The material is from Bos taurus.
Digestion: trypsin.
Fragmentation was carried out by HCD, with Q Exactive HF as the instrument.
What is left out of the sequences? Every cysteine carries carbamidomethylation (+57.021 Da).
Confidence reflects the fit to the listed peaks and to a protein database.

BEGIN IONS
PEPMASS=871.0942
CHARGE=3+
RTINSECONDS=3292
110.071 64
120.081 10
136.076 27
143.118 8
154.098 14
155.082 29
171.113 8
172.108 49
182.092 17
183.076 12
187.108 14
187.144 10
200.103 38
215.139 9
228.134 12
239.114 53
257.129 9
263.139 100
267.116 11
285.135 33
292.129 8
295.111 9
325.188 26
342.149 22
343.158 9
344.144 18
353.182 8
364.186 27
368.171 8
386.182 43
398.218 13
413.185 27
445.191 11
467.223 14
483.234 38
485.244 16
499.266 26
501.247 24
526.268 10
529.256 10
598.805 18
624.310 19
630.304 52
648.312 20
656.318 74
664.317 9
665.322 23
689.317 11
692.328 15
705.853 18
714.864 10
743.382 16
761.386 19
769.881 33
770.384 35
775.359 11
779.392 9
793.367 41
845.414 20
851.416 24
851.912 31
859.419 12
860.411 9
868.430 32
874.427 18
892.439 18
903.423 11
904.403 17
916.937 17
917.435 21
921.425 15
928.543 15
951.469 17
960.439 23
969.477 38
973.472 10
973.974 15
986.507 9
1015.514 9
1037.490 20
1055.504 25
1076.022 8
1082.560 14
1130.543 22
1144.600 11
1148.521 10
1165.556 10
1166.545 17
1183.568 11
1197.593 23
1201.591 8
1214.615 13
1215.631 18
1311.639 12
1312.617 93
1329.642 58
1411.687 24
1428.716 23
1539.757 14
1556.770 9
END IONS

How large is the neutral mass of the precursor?
The m/z less the proton mass (1.00728), all multiplied by 3, is 2610.261 Da.

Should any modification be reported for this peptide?
None to report.

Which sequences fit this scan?
QAGIDRPFTLDDVQYMIFHTPF [secure, 99%]

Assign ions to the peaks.
263.139 is y2, 1312.617 is b12-17, 656.318 is b12-18^2, 110.071 is immonium H, 1329.642 is b12, 239.114 is b3-18, 630.304 is y5-18, 172.108 is a2, 386.182 is internal FHT, 483.234 is y4-18, 969.477 is b9-17, 200.103 is b2, 770.384 is b14-17^2, 285.135 is internal FH, 769.881 is b14-18^2, 868.430 is b8-17, 851.912 is b15-17^2, 364.186 is y3, 136.076 is immonium Y, 499.266 is internal IFHT, 1055.504 is y8, 501.247 is y4, 851.416 is b15-18^2, 1411.687 is b13-17, 1428.716 is b13, 665.322 is b12^2, 1197.593 is b11-17, 917.435 is b16-17^2, 648.312 is y5, 1037.490 is y8-18, 624.310 is b6-17, 344.144 is internal LDD, 598.805 is b11-18^2, 874.427 is y7-18, 705.853 is b13-18^2, 892.439 is y7, 1166.545 is y9-17, 182.092 is b2-18, 916.937 is b16-18^2, 743.382 is y6-18, 973.974 is b17-17^2, 1539.757 is b14-17, 1082.560 is b10-17, 467.223 is b5-18, 398.218 is internal IFH, 1214.615 is b11, 228.134 is internal VQ, 183.076 is b2-17, 1311.639 is b12-18, 267.116 is internal YM-28, 1183.568 is y9, 445.191 is internal TLDD, 689.317 is internal PFTLDD, 714.864 is b13^2, 120.081 is immonium F, 529.256 is internal MIFH, 973.472 is b17-18^2, 187.144 is internal TL-28, 1165.556 is y9-18, 215.139 is internal TL, 860.411 is b15^2, 1556.770 is b14, 986.507 is b9, 295.111 is internal YM, 171.113 is internal GI, 353.182 is b4-17, 143.118 is internal GI-28, 292.129 is internal QY, 368.171 is internal FHT-18